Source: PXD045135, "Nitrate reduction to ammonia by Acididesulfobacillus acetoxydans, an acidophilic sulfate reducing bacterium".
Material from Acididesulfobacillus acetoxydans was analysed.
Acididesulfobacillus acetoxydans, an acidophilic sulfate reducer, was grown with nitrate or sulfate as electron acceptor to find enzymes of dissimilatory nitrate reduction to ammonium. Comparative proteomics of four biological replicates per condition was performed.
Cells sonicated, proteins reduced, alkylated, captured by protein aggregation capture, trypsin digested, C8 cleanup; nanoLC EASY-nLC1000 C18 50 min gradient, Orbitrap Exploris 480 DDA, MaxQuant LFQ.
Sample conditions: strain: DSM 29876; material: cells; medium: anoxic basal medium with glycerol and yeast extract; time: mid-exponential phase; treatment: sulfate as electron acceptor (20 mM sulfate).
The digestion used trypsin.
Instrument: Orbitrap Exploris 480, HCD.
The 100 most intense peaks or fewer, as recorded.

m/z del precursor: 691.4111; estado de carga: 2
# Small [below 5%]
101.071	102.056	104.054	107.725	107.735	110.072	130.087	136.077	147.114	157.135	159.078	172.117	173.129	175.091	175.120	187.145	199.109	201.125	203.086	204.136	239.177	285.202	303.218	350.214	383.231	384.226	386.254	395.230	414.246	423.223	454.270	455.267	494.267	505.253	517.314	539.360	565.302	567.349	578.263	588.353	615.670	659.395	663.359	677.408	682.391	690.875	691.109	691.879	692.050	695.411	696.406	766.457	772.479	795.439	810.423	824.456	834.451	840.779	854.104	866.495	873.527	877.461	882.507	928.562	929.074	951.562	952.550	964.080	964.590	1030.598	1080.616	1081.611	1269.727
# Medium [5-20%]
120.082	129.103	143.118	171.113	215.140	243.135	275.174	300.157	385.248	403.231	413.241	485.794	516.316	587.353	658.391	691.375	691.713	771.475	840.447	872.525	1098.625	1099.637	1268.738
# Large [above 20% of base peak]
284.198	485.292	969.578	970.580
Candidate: IGLEPTLAALQAGK (99%)
PTMs: none
Elemental formula: C62H108N16O19
Bonds covered: 13 of 13
From protein: 1-deoxy-D-xylulose 5-phosphate reductoisomerase (dxr, A0A8S0XZQ8)
Residues: 103-116
Organism: Acididesulfobacillus acetoxydans
Measured neutral mass: 1380.808 Da
Order taken from the database: none
What each peak is: 147.114 -> y1 +K, 204.136 -> y2 +G, 275.174 -> y3 +A, 403.231 -> y4 +Q, 516.316 -> y5 +L, 587.353 -> y6 +A, 658.391 -> y7 +A, 771.475 -> y8 +L, 872.525 -> y9 +T, 969.578 -> y10 +P, 485.292 -> y10++, 1098.625 -> y11 +E, 1268.738 -> y13 +GL, 171.113 -> b2 +IG, 284.198 -> b3 +L, 413.241 -> b4 +E, 866.495 -> b9, 129.103 -> y1-H2O, 130.087 -> y1-NH3, 951.562 -> y10-H2O, 952.550 -> y10-NH3, 1080.616 -> y11-H2O, 395.230 -> b4-H2O, 143.118 -> a2, 385.248 -> a4, 187.145 -> int TL-CO, 199.109 -> int PT, 215.140 -> int TL, 243.135 -> int LE, 300.157 -> int GLE, 383.231 -> int PTLA, 384.226 -> int AALQ, 454.270 -> int PTLAA, 567.349 -> int PTLAAL, 101.071 -> Imm-Q, 102.056 -> Imm-E, 172.117 -> b2 M+1, 285.202 -> b3 M+1, 386.254 -> a4 M+1, 414.246 -> b4 M+1, 485.794 -> y10++ M+1, 588.353 -> y6 M+1, 659.395 -> y7 M+1, 772.479 -> y8 M+1, 873.527 -> y9 M+1, 970.580 -> y10 M+1, 1081.611 -> y11-H2O M+1, 1099.637 -> y11 M+1